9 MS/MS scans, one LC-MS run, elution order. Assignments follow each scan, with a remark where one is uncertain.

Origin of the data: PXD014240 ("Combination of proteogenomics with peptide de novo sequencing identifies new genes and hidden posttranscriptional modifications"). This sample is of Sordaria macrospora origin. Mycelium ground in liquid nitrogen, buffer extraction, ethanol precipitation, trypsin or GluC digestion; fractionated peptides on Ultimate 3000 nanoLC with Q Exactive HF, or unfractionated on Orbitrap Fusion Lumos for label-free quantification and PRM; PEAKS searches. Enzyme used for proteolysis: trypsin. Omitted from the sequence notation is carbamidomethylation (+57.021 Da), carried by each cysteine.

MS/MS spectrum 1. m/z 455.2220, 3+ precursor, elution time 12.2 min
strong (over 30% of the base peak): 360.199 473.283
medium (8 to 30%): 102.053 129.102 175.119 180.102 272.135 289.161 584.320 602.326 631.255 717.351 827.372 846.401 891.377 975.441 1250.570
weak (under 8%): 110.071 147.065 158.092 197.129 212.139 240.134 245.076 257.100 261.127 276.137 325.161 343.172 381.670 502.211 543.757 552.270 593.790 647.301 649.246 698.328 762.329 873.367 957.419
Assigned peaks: 158.092 [y1-NH3+] | 175.119 [y1+] | 197.129 [b2-CH4SO+] | 245.076 [int ED] | 261.127 [b2+] | 272.135 [y2-NH3+] | 276.137 [int M(ox)K] | 289.161 [y2+] | 343.172 [y3-NH3+] | 360.199 [y3+] | 381.670 [b6++] | 473.283 [y4+] | 502.211 [int KEED] | 543.757 [y9-NH3++] | 552.270 [y9++] | 584.320 [y5-H2O+] | 602.326 [y5+] | 647.301 [b5+] | 717.351 [y6+] | 762.329 [b6+] | 827.372 [b7-CH4SO+] | 846.401 [y7+] | 873.367 [b7-H2O+] | 891.377 [b7+] | 957.419 [y8-H2O+] | 975.441 [y8+] | 1250.570 [y10+]
Assignment: LM(ox)KEEDELANR
Confidence: almost certain
Molecular formula: C55H94N16O22S
Intensity explained: 78%
Measured neutral mass: 1362.644 Da

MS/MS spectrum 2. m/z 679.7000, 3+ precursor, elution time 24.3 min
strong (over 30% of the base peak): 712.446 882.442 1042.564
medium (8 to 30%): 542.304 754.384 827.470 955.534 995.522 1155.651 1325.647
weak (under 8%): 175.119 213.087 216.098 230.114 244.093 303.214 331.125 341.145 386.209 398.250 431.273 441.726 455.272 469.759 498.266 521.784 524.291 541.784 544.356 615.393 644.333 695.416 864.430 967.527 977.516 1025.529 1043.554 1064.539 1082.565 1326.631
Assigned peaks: 175.119 [y1+] | 213.087 [int PD] | 216.098 [int SQ] | 244.093 [int DQ] | 303.214 [y2+] | 331.125 [int SQD] | 341.145 [int PDQ] | 398.250 [b3+] | 431.273 [y3+] | 441.726 [b8++] | 455.272 [b4+] | 469.759 [y8-NH3++] | 498.266 [b9++] | 521.784 [y9++] | 524.291 [b5-H2O+] | 541.784 [b10++] | 542.304 [b5+] | 544.356 [y4+] | 615.393 [y5+] | 695.416 [y6-NH3+] | 712.446 [y6+] | 754.384 [b7+] | 827.470 [y7+] | 864.430 [b8-H2O+] | 882.442 [b8+] | 955.534 [y8+] | 967.527 [a9+] | 977.516 [b9-H2O+] | 995.522 [b9+] | 1025.529 [y9-NH3+] | 1042.564 [y9+] | 1064.539 [b10-H2O+] | 1082.565 [b10+] | 1155.651 [y10+] | 1325.647 [b12+]
Assignment: RQLGSPDQLSQDPALQKR
Confidence: almost certain
Molecular formula: C85H145N29O29
Intensity explained: 97%
Measured neutral mass: 2036.078 Da

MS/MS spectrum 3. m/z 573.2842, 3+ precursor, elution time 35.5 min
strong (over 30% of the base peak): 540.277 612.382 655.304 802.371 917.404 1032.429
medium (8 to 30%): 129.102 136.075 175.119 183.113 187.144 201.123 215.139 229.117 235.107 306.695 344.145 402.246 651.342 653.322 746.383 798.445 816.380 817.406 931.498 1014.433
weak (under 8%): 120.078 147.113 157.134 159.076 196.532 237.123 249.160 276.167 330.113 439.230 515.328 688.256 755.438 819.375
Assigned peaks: 175.119 [y1+] | 306.695 [y5++] | 330.113 [b3-H2O+] | 402.246 [y3+] | 515.328 [y4+] | 612.382 [y5+] | 688.256 [b6-H2O+] | 798.445 [y7+]
Assignment: EAM(ox)KDDITGEPLVQR
Confidence: highly likely
Molecular formula: C71H120N20O27S
Intensity explained: 17%
Measured neutral mass: 1716.831 Da

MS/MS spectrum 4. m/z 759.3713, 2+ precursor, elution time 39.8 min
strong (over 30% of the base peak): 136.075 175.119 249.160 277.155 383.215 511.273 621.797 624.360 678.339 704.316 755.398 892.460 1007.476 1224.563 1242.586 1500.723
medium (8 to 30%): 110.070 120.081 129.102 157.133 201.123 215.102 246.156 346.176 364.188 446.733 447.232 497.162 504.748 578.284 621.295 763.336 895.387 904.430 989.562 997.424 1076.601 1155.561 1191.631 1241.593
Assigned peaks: 110.070 [imm H] | 120.081 [imm F] | 136.075 [imm Y] | 175.119 [y1+] | 201.123 [int LS] | 246.156 [y2+] | 249.160 [a2+] | 277.155 [b2+] | 346.176 [b3-H2O+] | 364.188 [b3+] | 383.215 [y3+] | 446.733 [y7++] | 511.273 [y4+] | 621.295 [y10++] | 624.360 [y5+] | 755.398 [y6+] | 763.336 [b6+] | 892.460 [y7+] | 1007.476 [b8+] | 1224.563 [y10-NH3+] | 1241.593 [y10+]
Assignment: YLSFDHMLQHAR
Confidence: almost certain
Molecular formula: C68H100N20O18S
Intensity explained: 61%
Measured neutral mass: 1516.728 Da

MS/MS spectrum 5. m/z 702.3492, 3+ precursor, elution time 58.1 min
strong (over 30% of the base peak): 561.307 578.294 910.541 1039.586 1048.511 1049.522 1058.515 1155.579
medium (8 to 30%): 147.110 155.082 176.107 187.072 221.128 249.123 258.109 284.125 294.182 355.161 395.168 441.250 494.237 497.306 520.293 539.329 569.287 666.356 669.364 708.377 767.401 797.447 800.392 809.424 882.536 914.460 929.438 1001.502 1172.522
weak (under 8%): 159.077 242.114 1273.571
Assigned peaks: 147.110 [y1+] | 159.077 [a2+] | 187.072 [b2+] | 221.128 [y3++] | 258.109 [b3+] | 294.182 [y2+] | 395.168 [b4+] | 441.250 [y3+] | 494.237 [b5+] | 669.364 [y5+] | 800.392 [y6+] | 929.438 [y7+] | 1172.522 [y9+] | 1273.571 [y10+]
Assignment: DAAHVKPLTNEEMVEFFK
Confidence: almost certain
Molecular formula: C95H145N23O29S
Intensity explained: 22%
Measured neutral mass: 2104.026 Da

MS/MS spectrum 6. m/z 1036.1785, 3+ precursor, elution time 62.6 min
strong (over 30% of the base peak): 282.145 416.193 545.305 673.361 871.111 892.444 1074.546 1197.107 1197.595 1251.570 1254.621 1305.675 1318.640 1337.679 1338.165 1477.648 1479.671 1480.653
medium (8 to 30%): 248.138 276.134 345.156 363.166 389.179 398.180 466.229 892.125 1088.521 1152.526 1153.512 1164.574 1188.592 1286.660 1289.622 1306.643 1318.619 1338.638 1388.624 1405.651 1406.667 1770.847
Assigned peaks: 248.138 [a2+] | 276.134 [b2+] | 282.145 [int PPS] | 345.156 [b3-H2O+] | 363.166 [b3+] | 389.179 [y8-H2O++] | 398.180 [y8++] | 416.193 [b4-H2O+] | 466.229 [int PPAEA] | 1088.521 [y11-CH4SO+] | 1152.526 [y11+] | 1251.570 [y12+] | 1338.638 [b14+] | 1388.624 [y13+]
Assignment: QFSAPPSPPAEASAPAVIHVDIEQTGTGGM(ox)K
Confidence: about even
Measured neutral mass: 3105.514 Da

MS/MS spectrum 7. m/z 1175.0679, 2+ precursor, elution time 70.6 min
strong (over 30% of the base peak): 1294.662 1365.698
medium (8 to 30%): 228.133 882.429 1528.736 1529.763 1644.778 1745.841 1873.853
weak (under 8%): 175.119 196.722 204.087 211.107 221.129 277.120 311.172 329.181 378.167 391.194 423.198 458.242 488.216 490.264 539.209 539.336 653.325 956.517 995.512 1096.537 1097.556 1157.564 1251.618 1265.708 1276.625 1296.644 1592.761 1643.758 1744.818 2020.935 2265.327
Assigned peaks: 175.119 [y1+] | 211.107 [b2-NH3+] | 228.133 [b2+] | 277.120 [int FE] | 311.172 [b3-H2O+] | 329.181 [b3+] | 378.167 [int TFE] | 391.194 [y3+] | 458.242 [b4-H2O+] | 490.264 [y4+] | 653.325 [y5+] | 882.429 [y7+] | 995.512 [y8+] | 1294.662 [y11+] | 1365.698 [y12+] | 1528.736 [y13+] | 1744.818 [y15+] | 1873.853 [y16+] | 2020.935 [y17+]
Assignment: VQTFETDYAPTTITQYVSER
Confidence: almost certain
Molecular formula: C104H157N25O37
Intensity explained: 70%
Measured neutral mass: 2348.121 Da

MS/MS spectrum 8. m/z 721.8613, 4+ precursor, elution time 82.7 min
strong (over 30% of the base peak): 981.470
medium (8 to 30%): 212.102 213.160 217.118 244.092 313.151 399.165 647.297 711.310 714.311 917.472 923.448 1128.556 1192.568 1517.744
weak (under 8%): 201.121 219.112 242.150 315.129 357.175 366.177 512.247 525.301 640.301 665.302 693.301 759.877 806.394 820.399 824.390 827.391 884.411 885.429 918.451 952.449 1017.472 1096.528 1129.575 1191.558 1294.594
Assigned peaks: 212.102 [int PN] | 213.160 [b2+] | 242.150 [int IQ] | 244.092 [int DQ] | 313.151 [int PNT] | 315.129 [int DQA] | 357.175 [int DIQ] | 366.177 [int PNPG] | 399.165 [int PWD] | 512.247 [int PWDI] | 525.301 [b5+] | 711.310 [int PNTPWD] | 714.311 [y5+] | 827.391 [y6+] | 884.411 [y7+] | 917.472 [y8-CH4SO+] | 923.448 [b8+] | 981.470 [y8+] | 1192.568 [y10+]
Assignment: VLPNTPWDIQLDQATPNPGIQM(ox)YEK
Confidence: highly likely
Molecular formula: C129H198N32O41S
Intensity explained: 75%
Measured neutral mass: 2883.416 Da

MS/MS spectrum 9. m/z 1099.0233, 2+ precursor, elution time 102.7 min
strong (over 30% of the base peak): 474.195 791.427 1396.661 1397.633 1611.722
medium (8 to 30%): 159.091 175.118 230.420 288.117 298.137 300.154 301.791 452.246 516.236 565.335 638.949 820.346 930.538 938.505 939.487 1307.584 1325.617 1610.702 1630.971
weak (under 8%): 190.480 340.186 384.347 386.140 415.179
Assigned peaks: 159.091 [imm W] | 288.117 [int TDA] | 300.154 [int DAI] | 340.186 [int PEL] | 415.179 [int DAID] | 452.246 [y4+] | 474.195 [b4+] | 565.335 [y5+] | 791.427 [y7+] | 938.505 [y8+] | 1325.617 [y11+] | 1396.661 [y12+]
Assignment: WTDAIDVAEEEFPELFASK
Confidence: highly likely
Molecular formula: C101H145N21O34
Intensity explained: 45%
Measured neutral mass: 2196.032 Da